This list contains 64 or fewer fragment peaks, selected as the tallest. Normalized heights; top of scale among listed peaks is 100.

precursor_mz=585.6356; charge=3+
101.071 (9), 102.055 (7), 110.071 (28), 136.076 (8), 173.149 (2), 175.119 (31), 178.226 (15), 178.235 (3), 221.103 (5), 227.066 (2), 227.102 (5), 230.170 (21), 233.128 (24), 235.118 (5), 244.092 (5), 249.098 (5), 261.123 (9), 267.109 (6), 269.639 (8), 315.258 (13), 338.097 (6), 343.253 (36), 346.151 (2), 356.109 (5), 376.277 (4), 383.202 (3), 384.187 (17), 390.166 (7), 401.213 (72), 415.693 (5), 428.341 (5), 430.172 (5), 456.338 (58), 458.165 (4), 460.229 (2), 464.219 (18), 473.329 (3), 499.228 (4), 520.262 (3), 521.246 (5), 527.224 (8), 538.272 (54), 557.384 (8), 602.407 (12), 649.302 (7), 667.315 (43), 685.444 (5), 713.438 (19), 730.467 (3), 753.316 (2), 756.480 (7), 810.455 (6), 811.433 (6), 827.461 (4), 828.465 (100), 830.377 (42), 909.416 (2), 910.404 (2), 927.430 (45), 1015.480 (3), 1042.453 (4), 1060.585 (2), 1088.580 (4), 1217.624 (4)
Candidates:
* (tmt)-LIEQDPYEHPER (prob. 99%)
PTMs: a TMT 6/10/11-plex tag on the N-terminus; Molecular formula: C75[13C]4H120N19[15N]O25; Calculated monoisotopic mass: 1753.8838 Da; Mass error: +0.7 ppm; Bonds covered: 9 of 11; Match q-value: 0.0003; Observed mass: 1753.885 Da; Stretches of unproven order: E3-Q4, P10-E11
Assignments: y(1) = 175.12 | y(3) = 401.21 | y(4) = 538.27 | y(4)^2+ = 269.64 | y(5) = 667.32 | y(6) = 830.38 | y(6)^2+ = 415.69 | y(7) = 927.43 | y(7)^2+ = 464.22 | y(8) = 1042.45 | b(1) = 343.25 | b(2) = 456.34 | b(4) = 713.44 | b(5) = 828.47 | b(7) = 1088.58 | b(8) = 1217.62 | y(3)-H2O = 383.20 | y(3)-NH3 = 384.19 | y(4)-H2O = 520.26 | y(4)-NH3 = 521.25 | y(5)-H2O = 649.30 | y(7)-H2O = 909.42 | y(7)-NH3 = 910.40 | b(5)-H2O = 810.46 | b(5)-NH3 = 811.43 | a(1) = 315.26 | a(2) = 428.34 | a(3) = 557.38 | a(4) = 685.44 | a(7) = 1060.59 | internal PE = 227.10 | internal PY-CO = 233.13 | internal HP = 235.12 | internal QD = 244.09 | internal EH-H2O = 249.10 | internal PY = 261.12 | internal EH = 267.11 | internal PYE = 390.17 | internal YEH = 430.17 | internal PYEH = 527.22 | internal PYEHPE = 753.32 | Q immonium = 101.07 | E immonium = 102.06 | H immonium = 110.07 | Y immonium = 136.08 | cleaved tag = 230.17

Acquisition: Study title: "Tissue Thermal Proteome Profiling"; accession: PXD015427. Sample source (organism): Rattus norvegicus. Digestion: trypsin. Acquisition: HCD on Q Exactive.